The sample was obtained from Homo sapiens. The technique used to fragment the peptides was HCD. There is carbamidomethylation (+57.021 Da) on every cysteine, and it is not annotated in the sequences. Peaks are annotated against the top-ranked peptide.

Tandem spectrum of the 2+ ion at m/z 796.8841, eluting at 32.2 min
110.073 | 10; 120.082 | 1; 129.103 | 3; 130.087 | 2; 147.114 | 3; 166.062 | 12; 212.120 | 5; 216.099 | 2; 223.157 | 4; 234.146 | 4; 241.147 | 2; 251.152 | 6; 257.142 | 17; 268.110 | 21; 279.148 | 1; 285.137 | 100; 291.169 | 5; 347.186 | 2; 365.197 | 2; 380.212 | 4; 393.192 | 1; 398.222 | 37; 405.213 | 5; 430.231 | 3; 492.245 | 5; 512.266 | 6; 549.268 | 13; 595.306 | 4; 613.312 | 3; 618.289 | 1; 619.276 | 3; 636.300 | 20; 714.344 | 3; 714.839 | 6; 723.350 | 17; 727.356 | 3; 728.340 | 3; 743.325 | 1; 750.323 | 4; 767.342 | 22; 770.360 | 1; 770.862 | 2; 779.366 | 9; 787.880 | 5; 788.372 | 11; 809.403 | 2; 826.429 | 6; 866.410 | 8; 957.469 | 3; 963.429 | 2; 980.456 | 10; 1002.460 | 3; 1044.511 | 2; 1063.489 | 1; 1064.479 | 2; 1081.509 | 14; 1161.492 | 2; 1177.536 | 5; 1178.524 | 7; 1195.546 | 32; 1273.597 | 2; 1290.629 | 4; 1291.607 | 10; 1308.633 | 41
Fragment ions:
imm H: 110.073
imm F: 120.082
y1-H2O: 129.103
y1-NH3: 130.087
y1: 147.114
internal-NT: 216.099
internal-HL-CO: 223.157
y2: 234.146
internal-HL: 251.152
a2: 257.142
b2: 285.137
y3: 291.169
internal-HLN: 365.197
b3-H2O: 380.212
b3: 398.222
y4: 405.213
y5: 492.245
b4: 512.266
y6: 549.268
b5-H2O: 595.306
b5: 613.312
y7-H2O: 618.289
y7-NH3: 619.276
y7: 636.300
y14-H2O²⁺: 714.344
y14-NH3²⁺: 714.839
y14²⁺: 723.350
b6: 727.356
y8: 767.342
prec-H2O²⁺: 787.880
prec-NH3²⁺: 788.372
b7-NH3: 809.403
b7: 826.429
y9: 866.410
b8: 957.469
y10-NH3: 963.429
y10: 980.456
b9: 1044.511
y11-H2O: 1063.489
y11-NH3: 1064.479
y11: 1081.509
y12-H2O: 1177.536
y12-NH3: 1178.524
y12: 1195.546
y13-H2O: 1290.629
y13-NH3: 1291.607
y13: 1308.633
Candidate peptides:
#1 FHLNTNVMSGSNGSK - 0.99
Mods: none; Theoretical neutral mass: 1591.7413 Da; Cleavages seen: 14 of 14; Protein: ADP-ribose pyrophosphatase, mitochondrial (NUDT9, Q9BW91); Location: 44-58; Precursor neutral mass: 1591.754 Da; Residues whose order the peaks leave open: none